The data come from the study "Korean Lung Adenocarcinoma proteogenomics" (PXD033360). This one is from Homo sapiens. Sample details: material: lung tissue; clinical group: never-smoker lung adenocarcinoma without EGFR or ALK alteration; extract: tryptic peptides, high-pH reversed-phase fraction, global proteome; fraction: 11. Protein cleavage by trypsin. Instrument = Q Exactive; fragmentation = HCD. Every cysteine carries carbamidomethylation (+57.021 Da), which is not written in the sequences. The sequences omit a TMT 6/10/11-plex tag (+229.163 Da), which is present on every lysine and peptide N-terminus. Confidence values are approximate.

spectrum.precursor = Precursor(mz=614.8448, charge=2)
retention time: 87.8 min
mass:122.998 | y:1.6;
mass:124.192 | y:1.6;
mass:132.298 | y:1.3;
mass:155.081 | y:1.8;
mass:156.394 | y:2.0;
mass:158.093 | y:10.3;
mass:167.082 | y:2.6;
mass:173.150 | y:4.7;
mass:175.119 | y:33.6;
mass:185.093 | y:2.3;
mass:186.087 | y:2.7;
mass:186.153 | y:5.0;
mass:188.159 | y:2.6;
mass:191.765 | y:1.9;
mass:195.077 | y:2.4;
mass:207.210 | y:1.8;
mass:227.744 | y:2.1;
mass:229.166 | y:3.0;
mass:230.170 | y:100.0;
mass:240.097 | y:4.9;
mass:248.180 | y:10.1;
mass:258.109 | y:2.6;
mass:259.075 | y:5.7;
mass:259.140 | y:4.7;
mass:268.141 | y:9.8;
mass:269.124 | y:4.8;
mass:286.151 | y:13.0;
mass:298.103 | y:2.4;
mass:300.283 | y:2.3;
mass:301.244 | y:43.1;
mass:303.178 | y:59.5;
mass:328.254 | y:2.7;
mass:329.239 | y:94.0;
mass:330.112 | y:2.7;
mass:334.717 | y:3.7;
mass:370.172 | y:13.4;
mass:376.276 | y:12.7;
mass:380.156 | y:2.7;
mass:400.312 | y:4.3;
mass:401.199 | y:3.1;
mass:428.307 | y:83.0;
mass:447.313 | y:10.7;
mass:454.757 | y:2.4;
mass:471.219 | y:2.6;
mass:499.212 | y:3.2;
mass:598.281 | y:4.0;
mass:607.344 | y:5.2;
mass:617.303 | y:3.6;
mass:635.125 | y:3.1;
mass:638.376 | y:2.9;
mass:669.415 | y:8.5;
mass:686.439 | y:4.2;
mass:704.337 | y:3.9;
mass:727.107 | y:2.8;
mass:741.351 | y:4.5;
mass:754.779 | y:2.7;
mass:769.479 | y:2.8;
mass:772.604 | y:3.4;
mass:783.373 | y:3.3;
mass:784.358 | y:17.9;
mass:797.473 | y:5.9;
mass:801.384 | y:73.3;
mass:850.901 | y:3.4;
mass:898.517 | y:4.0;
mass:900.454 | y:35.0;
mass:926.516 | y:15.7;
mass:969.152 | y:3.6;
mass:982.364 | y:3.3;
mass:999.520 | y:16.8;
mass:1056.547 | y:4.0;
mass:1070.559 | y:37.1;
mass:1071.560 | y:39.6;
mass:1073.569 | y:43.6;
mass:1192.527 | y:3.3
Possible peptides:
  VVPSGQEQR (confidence 99%)
Modified residues: only the fixed ones
Formula: C49[13C]4H90N15[15N]O17
Monoisotopic mass: 1227.6774 Da
Error: -1.9 ppm
Share of listed intensity explained: 68%
Bond coverage: 8 of 8
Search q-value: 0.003
Species: Homo sapiens
Specificity: one end was not made by the enzyme
Order not fixed by the main ion series: none
Identified fragments:
230.170  whole tag
329.239  b1
428.307  b2
801.384  y7
303.178  y2
301.244  a1
900.454  y8
175.119  y1
784.358  y7-NH3
926.516  b7
370.172  int. PSGQ
286.151  y2-NH3
158.093  y1-NH3
669.415  b5
797.473  b6
240.097  int. QE-H2O
400.312  a2
898.517  a7
704.337  y6
617.303  y5
783.373  y7-H2O
499.212  int. PSGQE
401.199  y7^2
769.479  a6
186.087  int. GQ
258.109  int. QE
167.082  int. PS-H2O
185.093  int. PS